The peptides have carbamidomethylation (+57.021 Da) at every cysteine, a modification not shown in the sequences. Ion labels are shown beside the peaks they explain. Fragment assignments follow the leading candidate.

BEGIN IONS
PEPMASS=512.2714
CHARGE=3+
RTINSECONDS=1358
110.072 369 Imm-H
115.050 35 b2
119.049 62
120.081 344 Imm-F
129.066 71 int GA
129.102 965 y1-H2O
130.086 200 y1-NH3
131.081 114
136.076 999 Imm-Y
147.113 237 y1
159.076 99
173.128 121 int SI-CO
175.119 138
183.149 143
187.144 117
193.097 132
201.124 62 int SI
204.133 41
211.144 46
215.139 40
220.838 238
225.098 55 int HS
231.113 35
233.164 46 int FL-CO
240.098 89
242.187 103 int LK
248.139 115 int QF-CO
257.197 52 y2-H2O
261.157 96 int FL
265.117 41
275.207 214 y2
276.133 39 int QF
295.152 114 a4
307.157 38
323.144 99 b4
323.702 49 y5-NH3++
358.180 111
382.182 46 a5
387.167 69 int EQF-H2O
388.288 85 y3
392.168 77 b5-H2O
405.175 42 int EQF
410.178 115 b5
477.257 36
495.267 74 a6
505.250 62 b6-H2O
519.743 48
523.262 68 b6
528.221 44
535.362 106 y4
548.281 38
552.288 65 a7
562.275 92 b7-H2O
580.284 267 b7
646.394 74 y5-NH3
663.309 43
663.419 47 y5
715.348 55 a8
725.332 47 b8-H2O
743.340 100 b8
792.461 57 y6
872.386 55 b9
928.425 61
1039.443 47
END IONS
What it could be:
  GGAHSIGYEQFLKK [firm]
Modified residues: none | Elemental formula: C70H107N19O20 | Error: -1.0 ppm | Explained intensity: 77% | Cleavages seen: 11 of 13 | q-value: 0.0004 | Precursor neutral mass: 1533.792 Da | Peptide ends: one end was not made by the enzyme

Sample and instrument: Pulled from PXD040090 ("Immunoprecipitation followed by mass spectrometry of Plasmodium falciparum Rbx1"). Derived from Plasmodium falciparum 3D7. Sample details: treatment: Myc-Trap immunoprecipitation; extract: anti-Myc immunoprecipitate eluate. Enzyme: trypsin. Fragmentation: HCD; instrument: Q Exactive HF.